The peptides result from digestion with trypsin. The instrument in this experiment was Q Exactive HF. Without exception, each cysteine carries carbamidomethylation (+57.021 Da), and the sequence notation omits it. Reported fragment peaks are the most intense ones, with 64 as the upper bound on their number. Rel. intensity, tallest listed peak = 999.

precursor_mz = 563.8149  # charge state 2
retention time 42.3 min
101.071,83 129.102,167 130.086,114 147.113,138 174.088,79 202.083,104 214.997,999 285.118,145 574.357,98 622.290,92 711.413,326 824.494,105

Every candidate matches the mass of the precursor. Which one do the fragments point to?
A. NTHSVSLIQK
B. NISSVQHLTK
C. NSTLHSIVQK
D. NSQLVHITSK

Chosen: C (NSTLHSIVQK). A count of matched b and y ions gives 1 for A, 1 for B, 5 for C and 2 for D.

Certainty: 99%
Assignments: 711.413 y6; 129.102 y1-H2O; 285.118 b3-H2O; 147.113 y1; 130.086 y1-NH3; 824.494 y7; 202.083 b2; 574.357 y5; 622.290 b6-H2O; 101.071 immonium Q; 174.088 a2